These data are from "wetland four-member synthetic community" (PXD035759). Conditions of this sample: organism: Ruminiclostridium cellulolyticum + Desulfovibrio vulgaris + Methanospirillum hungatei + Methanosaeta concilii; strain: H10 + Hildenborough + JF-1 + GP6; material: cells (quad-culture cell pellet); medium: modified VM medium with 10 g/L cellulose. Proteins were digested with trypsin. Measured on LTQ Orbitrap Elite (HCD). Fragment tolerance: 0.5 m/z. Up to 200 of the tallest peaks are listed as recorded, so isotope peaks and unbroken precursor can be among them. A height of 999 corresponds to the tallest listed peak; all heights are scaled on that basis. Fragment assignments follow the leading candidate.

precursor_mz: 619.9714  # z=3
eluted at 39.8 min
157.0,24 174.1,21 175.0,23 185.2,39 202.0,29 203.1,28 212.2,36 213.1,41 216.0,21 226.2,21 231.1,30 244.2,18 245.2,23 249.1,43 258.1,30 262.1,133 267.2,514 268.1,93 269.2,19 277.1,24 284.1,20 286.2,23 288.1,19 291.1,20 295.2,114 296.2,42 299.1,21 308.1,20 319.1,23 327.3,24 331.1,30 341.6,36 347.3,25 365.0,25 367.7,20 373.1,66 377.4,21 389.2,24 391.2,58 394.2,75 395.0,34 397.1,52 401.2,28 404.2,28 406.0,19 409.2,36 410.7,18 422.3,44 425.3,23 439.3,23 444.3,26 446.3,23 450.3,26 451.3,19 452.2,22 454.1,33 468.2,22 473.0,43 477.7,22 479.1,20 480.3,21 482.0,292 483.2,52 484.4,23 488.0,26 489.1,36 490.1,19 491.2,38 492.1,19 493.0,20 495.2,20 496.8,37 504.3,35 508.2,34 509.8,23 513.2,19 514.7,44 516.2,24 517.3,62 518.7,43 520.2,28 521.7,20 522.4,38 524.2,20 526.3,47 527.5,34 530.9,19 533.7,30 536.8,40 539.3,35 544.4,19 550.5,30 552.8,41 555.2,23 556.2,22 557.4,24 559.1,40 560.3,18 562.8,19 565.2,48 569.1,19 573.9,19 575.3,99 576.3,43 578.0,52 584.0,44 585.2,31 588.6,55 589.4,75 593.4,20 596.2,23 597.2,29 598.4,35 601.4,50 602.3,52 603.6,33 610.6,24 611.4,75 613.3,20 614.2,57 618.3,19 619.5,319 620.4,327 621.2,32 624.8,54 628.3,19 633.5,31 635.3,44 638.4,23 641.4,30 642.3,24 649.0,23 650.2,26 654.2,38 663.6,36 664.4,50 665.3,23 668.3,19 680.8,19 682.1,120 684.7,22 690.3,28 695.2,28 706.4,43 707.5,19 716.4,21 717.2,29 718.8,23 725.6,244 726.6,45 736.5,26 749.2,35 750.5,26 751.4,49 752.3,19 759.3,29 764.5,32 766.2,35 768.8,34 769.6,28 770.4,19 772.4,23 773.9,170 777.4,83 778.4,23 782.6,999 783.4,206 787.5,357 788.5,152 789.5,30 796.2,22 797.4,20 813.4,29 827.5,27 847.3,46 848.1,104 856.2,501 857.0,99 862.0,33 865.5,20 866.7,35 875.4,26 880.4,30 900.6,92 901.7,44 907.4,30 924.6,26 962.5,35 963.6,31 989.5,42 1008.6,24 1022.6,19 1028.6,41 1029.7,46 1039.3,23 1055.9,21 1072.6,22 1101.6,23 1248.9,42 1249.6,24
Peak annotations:
262.1	y2 +DK
504.3	y4 +IE
575.3	y5 +A
690.3	y6 +D
787.5	y7 +P
900.6	y8 +L
1028.6	y9 +K
682.1	y12 2+ +NGY
782.6	y14 2+ +NS
856.2	y15 2+ +F
295.2	b2 +FF
409.2	b3 +N
267.2	a2
725.6	y13 2+ or b13-H2O 2+
576.3	y5 iso1
788.5	y7 iso1
901.7	y8 iso1
Peptide matches:
  FFNSNGYKLPDAIEDK - very high
Mods: none; Precursor error: -1.1 ppm; Explained intensity: 34%; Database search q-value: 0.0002; Source protein: Phosphoglucosamine mutase (glmM, B8I0I6); Organism: Ruminiclostridium cellulolyticum